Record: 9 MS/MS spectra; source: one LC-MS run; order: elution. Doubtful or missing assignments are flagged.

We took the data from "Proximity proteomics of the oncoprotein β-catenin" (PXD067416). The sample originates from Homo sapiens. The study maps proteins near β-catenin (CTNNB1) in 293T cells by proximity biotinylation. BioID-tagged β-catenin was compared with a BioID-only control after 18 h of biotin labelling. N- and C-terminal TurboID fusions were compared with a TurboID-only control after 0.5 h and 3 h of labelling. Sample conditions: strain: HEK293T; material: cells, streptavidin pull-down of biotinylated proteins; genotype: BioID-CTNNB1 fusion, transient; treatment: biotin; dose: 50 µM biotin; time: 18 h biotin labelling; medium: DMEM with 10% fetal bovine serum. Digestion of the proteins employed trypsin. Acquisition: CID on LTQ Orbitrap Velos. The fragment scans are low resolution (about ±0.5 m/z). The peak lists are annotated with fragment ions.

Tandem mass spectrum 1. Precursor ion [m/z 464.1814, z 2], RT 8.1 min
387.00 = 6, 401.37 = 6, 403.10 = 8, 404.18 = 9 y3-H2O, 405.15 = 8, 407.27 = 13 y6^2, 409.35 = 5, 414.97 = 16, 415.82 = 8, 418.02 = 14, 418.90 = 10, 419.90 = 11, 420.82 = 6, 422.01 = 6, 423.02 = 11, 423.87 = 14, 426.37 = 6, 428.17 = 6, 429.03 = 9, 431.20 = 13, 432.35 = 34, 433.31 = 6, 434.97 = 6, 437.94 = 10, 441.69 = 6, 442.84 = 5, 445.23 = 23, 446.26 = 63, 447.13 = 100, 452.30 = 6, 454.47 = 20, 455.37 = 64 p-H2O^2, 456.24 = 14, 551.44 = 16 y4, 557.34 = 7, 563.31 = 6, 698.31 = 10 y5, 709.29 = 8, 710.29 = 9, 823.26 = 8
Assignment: NDM(ox)EQM(ox)K 90%
Elemental formula: C34H58N10O16S2
Intensity explained: 18%
Bonds covered: 3 of 6
Organism: Homo sapiens
Neutral mass: 926.348 Da

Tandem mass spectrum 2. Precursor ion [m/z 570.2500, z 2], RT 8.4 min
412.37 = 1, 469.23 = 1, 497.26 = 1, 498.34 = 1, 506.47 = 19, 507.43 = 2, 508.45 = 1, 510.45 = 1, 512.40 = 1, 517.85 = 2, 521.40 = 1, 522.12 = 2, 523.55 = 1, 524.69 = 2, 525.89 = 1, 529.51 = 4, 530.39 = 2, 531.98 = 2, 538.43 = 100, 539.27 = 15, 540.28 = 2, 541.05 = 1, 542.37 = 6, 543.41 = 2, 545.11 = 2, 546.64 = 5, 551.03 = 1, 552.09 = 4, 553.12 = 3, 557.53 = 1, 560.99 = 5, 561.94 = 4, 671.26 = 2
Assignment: no peptide assigned
Neutral mass: 1138.485 Da

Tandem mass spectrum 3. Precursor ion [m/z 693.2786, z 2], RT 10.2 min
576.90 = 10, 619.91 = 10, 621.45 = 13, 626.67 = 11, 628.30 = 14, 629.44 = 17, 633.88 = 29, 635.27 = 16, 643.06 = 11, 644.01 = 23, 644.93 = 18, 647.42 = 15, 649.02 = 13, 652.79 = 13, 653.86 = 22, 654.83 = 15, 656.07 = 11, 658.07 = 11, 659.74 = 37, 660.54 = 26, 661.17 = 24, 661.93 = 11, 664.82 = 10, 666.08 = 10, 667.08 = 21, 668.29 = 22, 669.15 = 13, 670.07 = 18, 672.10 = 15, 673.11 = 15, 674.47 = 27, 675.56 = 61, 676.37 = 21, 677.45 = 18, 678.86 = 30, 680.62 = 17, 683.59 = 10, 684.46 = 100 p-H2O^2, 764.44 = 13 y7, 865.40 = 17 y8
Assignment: QSASM(ox)TSDNADDK 90%
Elemental formula: C51H84N16O27S
Intensity explained: 16%
Bonds covered: 2 of 12
Organism: Homo sapiens
Neutral mass: 1384.543 Da

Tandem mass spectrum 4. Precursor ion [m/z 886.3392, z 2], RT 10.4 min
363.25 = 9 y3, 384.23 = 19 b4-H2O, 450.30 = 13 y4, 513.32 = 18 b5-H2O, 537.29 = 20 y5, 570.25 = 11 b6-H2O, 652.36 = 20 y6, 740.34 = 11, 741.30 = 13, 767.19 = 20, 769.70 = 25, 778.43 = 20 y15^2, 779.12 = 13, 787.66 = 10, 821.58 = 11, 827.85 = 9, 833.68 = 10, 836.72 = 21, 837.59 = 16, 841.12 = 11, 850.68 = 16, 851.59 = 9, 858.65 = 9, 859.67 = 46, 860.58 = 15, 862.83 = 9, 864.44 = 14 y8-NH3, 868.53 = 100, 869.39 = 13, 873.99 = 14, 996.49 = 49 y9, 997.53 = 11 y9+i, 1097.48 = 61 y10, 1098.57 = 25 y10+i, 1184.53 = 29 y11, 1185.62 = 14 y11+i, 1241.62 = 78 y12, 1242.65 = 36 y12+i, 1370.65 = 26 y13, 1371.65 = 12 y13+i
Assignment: ESGQEGSTDNDDSSSEK 99%
Elemental formula: C65H102N20O38
Intensity explained: 55%
Bonds covered: 10 of 16
Organism: Homo sapiens
Neutral mass: 1770.664 Da

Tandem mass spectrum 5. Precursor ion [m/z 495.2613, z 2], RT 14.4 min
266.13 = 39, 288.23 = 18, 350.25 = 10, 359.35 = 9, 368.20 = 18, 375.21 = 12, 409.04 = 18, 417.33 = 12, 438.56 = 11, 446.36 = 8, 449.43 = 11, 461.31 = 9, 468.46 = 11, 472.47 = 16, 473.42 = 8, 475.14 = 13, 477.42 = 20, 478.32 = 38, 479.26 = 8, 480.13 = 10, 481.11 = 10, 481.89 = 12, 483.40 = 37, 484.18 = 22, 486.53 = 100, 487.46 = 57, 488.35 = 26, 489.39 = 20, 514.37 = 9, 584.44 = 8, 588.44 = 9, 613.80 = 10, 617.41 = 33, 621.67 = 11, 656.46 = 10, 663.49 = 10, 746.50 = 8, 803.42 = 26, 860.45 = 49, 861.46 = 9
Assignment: no reliable match
Neutral mass: 988.508 Da

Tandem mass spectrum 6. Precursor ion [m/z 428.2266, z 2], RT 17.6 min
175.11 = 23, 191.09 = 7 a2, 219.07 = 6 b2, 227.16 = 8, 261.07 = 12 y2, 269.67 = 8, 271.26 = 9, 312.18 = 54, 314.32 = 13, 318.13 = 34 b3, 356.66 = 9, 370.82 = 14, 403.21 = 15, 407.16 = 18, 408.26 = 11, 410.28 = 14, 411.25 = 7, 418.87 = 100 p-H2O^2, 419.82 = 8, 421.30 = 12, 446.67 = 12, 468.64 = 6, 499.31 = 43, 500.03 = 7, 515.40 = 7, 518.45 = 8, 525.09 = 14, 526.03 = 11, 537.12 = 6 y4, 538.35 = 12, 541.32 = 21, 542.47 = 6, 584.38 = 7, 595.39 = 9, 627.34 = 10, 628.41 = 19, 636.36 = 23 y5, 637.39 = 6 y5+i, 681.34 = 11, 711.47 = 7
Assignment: FAVEFNK isolated at M+1 30% or M(ox)AVMIFK 30%
The evidence is split between these peptides.
Neutral mass: 854.439 Da (M+1 peak)

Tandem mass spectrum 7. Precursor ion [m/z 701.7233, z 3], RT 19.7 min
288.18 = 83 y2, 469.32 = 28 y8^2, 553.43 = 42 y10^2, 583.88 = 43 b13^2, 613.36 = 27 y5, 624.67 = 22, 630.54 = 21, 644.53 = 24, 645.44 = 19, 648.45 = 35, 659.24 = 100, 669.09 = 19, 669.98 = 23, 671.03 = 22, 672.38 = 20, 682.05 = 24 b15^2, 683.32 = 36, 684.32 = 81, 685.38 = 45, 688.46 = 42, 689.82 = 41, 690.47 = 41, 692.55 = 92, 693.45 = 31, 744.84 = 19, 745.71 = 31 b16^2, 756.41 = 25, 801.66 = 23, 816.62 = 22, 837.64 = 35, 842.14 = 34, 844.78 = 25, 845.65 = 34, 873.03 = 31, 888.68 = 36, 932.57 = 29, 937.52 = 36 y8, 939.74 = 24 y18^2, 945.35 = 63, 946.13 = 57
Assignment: AGPPVPASHIAPAPVQPPMIR 65%
Neutral mass: 2102.148 Da

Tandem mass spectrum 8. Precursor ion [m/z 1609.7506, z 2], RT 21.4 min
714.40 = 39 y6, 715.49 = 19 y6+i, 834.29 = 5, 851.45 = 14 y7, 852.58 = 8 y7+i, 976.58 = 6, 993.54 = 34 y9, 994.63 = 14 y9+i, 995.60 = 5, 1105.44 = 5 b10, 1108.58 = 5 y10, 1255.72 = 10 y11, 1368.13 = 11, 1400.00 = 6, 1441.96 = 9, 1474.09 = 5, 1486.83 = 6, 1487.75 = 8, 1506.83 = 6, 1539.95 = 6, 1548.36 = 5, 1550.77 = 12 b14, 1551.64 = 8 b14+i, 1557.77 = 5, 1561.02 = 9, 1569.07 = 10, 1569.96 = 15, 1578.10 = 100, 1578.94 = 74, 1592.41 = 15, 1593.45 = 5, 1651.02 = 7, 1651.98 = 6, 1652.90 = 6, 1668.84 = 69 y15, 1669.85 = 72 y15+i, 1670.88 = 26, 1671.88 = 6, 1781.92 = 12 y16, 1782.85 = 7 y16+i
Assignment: AAMFPETLDEGM(ox)QIPSTQFDAAHPTNVQR 85%
Elemental formula: C138H212N38O47S2
Intensity explained: 48%
Bonds covered: 8 of 28
Organism: Homo sapiens
Neutral mass: 3217.487 Da

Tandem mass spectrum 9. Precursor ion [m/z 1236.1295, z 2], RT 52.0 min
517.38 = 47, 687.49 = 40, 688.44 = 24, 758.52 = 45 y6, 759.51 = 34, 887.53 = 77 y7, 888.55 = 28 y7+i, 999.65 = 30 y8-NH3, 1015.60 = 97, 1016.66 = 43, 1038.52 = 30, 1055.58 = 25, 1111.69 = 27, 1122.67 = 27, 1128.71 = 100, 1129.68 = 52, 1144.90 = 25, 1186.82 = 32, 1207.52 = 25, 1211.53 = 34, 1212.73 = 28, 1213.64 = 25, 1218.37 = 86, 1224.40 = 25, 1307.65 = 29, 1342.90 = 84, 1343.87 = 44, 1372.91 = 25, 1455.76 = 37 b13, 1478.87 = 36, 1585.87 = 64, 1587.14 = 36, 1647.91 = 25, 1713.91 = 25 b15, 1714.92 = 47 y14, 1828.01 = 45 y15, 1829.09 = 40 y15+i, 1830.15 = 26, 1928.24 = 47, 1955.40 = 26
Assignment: PASEMQLQVQSQQEELEQLKK 90% or VEESVVNQGWITLQEAGINLDR isolated at M+1 5%
The evidence is split between these peptides.
Elemental formula: C104H175N29O38S
Intensity explained: 23%
Bonds covered: 5 of 20
Neutral mass: 2470.244 Da